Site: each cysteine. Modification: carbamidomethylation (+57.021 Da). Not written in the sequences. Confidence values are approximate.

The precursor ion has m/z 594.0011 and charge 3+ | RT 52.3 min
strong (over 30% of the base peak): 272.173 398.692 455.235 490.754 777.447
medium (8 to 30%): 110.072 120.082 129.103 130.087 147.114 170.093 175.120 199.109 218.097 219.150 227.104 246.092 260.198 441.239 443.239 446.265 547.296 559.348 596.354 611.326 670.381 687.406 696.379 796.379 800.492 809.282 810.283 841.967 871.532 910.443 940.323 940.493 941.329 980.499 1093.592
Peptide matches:
- PEHRFELALQLGELK 0.99
Modified residues: none
Chemical formula: C81H130N22O23
Monoisotopic mass: 1778.9679 Da
Intensity explained: 66%
Source protein: Coatomer subunit beta' (COPB2, P35606)
Protein positions: 641-655
Precursor neutral mass: 1778.981 Da
Residues the ladder does not order: H3-E6
Ion assignments: 147.114 y1, 260.198 y2, 446.265 y4, 559.348 y5, 687.406 y6, 800.492 y7, 871.532 y8, 777.447 y13²⁺, 841.967 y14²⁺, 227.104 b2, 796.379 b6, 398.692 b6²⁺, 455.235 b7²⁺, 980.499 b8, 490.754 b8²⁺, 1093.592 b9, 547.296 b9²⁺, 611.326 b10²⁺, 696.379 b12²⁺, 129.103 y1-H2O, 130.087 y1-NH3, 670.381 y6-NH3, 199.109 a2, 441.239 int HRF, 110.072 imm H, 120.082 imm F

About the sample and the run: Organism(s): Homo sapiens. The data were collected using HCD fragmentation.